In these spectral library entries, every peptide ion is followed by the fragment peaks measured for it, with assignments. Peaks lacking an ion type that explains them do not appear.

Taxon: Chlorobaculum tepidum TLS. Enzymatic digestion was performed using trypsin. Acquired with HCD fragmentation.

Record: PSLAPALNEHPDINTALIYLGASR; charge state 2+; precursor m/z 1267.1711
185.091; 4 <b2>
280.165; 8 <b3-H2O>
282.180; 2 <LAP internal>
298.175; 13 <b3>
341.217; 3 <a4>
353.216; 2 <LAPA internal>
369.212; 12 <b4>
390.209; 7 <y4>
396.224; 6 <PALN internal>
466.267; 2 <b5>
503.292; 4 <y5>
525.265; 8 <PALNE internal>
537.302; 4 <b6>
622.392; 3 <a7>
650.386; 3 <b7>
662.325; 16 <PALNEH internal>
666.356; 10 <y6>
779.439; 5 <y7>
811.937; 4 <y15-H2O++>
877.952; 2 <b17++>
892.526; 4 <y8>
893.470; 3 <b9>
942.479; 2 <y17++>
963.560; 4 <y9>
999.024; 3 <y18++>
1002.534; 7 <a10>
1012.518; 3 <b10-H2O>
1013.506; 2 <b10-NH3>
1030.531; 17 <b10>
1064.609; 5 <y10>
1074.560; 5 <y20-NH3++>
1083.068; 31 <y20++>
1101.080; 2 <b21++>
1118.587; 6 <y21++>
1178.651; 9 <y11>
1218.639; 2 <y23++>
1258.165; 4 <precursor-H2O++>
1258.660; 9 <precursor-NH3++>
1291.736; 16 <y12>
1406.761; 6 <y13>
1485.802; 2 <y14-H2O>
1486.797; 5 <y14-NH3>
1503.814; 100 <y14>
1640.873; 21 <y15>
1769.917; 10 <y16>
1867.988; 3 <b18>
1883.958; 14 <y17>
1997.038; 2 <y18>
ID confidence: 0.99

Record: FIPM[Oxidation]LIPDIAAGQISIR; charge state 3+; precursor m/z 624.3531
183.113; 6 <IS-H2O internal>
183.149; 7 <IP-CO internal>
185.128; 5 <IA internal>
186.087; 10 <GQ internal>
201.123; 12 <IS internal>
211.144; 8 <IP internal>
213.087; 26 <PD internal>
233.165; 40 <a2>
245.095; 27 <PM[Oxidation] internal>
261.159; 11 <b2>
271.178; 6 <y2-NH3>
288.203; 6 <y2>
326.171; 12 <IPD internal>
358.179; 40 <IPM[Oxidation] internal>
375.235; 31 <y3>
471.263; 58 <IPM[Oxidation]L internal>
488.319; 33 <y4>
505.246; 6 <b4>
616.378; 15 <y5>
618.330; 14 <b5>
656.372; 10 <y6-NH3>
673.399; 97 <y6>
683.342; 71 <PM[Oxidation]LIPD internal>
731.416; 25 <b6>
744.436; 100 <y7>
815.473; 49 <y8>
928.554; 9 <y9>
943.493; 22 <b8>
1056.578; 9 <b9>
1140.636; 32 <y11>
ID confidence: 0.98

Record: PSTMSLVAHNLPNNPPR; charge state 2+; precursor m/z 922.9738
185.091; 7 <b2>
209.103; 9 <AH internal>
268.129; 23 <b3-H2O>
286.140; 21 <b3>
352.198; 18 <y3-NH3>
369.225; 23 <y3>
399.167; 7 <b4-H2O>
417.181; 9 <b4>
486.203; 8 <b5-H2O>
504.212; 12 <b5>
529.778; 7 <y9++>
589.302; 10 <a6>
599.284; 13 <b6-H2O>
617.293; 7 <b6>
694.363; 68 <y6>
716.366; 9 <b7>
807.446; 34 <y7>
830.932; 8 <y15++>
904.465; 10 <y8-NH3>
1038.501; 8 <b10>
1058.548; 72 <y9>
1129.585; 100 <y10>
1151.579; 15 <b11>
1228.654; 61 <y11>
1341.739; 13 <y12>
1428.772; 25 <y13>
1476.718; 8 <b14>
1559.812; 8 <y14>
ID confidence: 0.99

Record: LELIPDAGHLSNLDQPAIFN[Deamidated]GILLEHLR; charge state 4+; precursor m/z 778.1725
185.128; 4 <AI internal>
199.180; 10 <LI-CO internal>
211.144; 3 <IP internal>
215.139; 38 <a2>
227.174; 4 <LI internal>
233.165; 5 <IF-CO internal>
243.134; 100 <b2>
244.092; 3 <DQ internal>
261.159; 3 <IF internal>
282.181; 7 <PAI internal>
356.218; 45 <b3>
425.263; 10 <y3>
441.307; 4 <a4>
469.301; 3 <b4>
478.205; 7 <PDAGH internal>
533.307; 4 <y9++>
554.303; 13 <y4>
591.289; 12 <PDAGHL internal>
606.842; 7 <y10++>
667.389; 11 <y5>
747.428; 7 <y13++>
780.472; 17 <y6>
893.560; 4 <y7>
950.577; 38 <y8>
1047.589; 3 <y9-H2O>
1048.577; 4 <y9-NH3>
1065.605; 50 <y9>
1194.665; 3 <y10-H2O>
1212.672; 62 <y10>
1325.757; 10 <y11>
1396.787; 6 <y12>
1493.846; 9 <y13>
ID confidence: 0.99